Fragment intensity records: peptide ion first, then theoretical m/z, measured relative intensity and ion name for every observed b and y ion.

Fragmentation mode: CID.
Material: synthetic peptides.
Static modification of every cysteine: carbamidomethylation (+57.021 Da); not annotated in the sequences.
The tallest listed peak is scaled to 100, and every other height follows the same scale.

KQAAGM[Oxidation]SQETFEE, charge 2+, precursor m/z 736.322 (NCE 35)
277.103  16 <y(2)>
328.198  4 <b(3)>
399.235  7 <b(4)>
424.171  9 <y(3)>
456.257  2 <b(5)>
525.219  12 <y(4)>
598.274  15 <b(11)++>
603.292  14 <b(6)>
654.262  56 <y(5)>
662.796  100 <b(12)++>
690.324  5 <b(7)>
782.320  3 <y(6)>
818.383  13 <b(8)>
869.352  10 <y(7)>
947.425  24 <b(9)>
1016.388  2 <y(8)>
1048.473  32 <b(10)>
1073.409  10 <y(9)>
1144.446  5 <y(10)>
1195.541  45 <b(11)>
1215.483  6 <y(11)>
1324.584  3 <b(12)>

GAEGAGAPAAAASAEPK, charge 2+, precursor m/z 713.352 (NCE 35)
244.166  3 <y(2)>
373.208  2 <y(3)>
386.167  5 <b(5)>
443.188  2 <b(6)>
444.245  2 <y(4)>
456.743  3 <y(10)++>
514.226  18 <b(7)>
531.277  5 <y(5)>
584.801  5 <y(14)++>
602.314  6 <y(6)>
611.278  1 <b(8)>
649.323  4 <y(15)++>
673.352  7 <y(7)>
682.315  3 <b(9)>
744.389  5 <y(8)>
753.353  3 <b(10)>
815.426  2 <y(9)>
824.390  3 <b(11)>
895.427  4 <b(12)>
912.479  100 <y(10)>
982.459  1 <b(13)>
983.516  9 <y(11)>
1040.537  28 <y(12)>
1053.496  2 <b(14)>
1111.574  3 <y(13)>
1168.596  2 <y(14)>
1182.539  6 <b(15)>

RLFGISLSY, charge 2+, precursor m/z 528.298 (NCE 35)
182.081  22 <y(1)>
269.113  59 <y(2)>
270.192  9 <b(2)>
382.197  5 <y(3)>
394.245  7 <b(7)++>
417.261  5 <b(3)>
437.761  48 <b(8)++>
469.229  53 <y(4)>
474.282  2 <b(4)>
582.313  1 <y(5)>
587.366  100 <b(5)>
639.335  3 <y(6)>
674.398  13 <b(6)>
786.403  3 <y(7)>
787.482  82 <b(7)>
874.515  52 <b(8)>

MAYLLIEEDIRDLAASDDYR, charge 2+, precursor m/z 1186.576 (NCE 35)
338.182  38 <y(2)>
366.148  6 <b(3)>
453.209  29 <y(3)>
479.232  7 <b(4)>
568.236  2 <y(4)>
592.316  15 <b(5)>
647.823  49 <y(11)++>
655.268  10 <y(5)>
674.352  1 <b(11)++>
705.400  18 <b(6)>
726.305  17 <y(6)>
731.866  1 <b(12)++>
769.858  11 <y(13)++>
788.408  1 <b(13)++>
797.342  15 <y(7)>
834.443  12 <b(7)>
859.445  2 <b(15)++>
890.921  6 <y(15)++>
910.427  100 <y(8)>
947.463  8 <y(16)++>
960.475  2 <b(17)++>
963.486  6 <b(8)>
1004.005  5 <y(17)++>
1025.453  27 <y(9)>
1078.513  16 <b(9)>
1085.537  12 <y(18)++>
1099.520  5 <b(19)++>
1121.055  7 <y(19)++>
1294.639  83 <y(11)>
1347.698  19 <b(11)>
1409.666  12 <y(12)>
1462.725  90 <b(12)>
1538.708  5 <y(13)>
1575.809  8 <b(13)>
1646.846  13 <b(14)>
1667.751  3 <y(14)>
1717.883  7 <b(15)>
1780.835  2 <y(15)>
1804.915  3 <b(16)>
1919.942  51 <b(17)>

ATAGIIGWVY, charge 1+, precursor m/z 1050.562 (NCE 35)
414.235  5 <b(5)>
467.229  1 <y(3)>
524.250  2 <y(4)>
527.319  19 <b(6)>
584.340  10 <b(7)>
637.334  9 <y(5)>
750.419  3 <y(6)>
770.420  45 <b(8)>
807.440  7 <y(7)>
869.488  100 <b(9)>
878.477  3 <y(8)>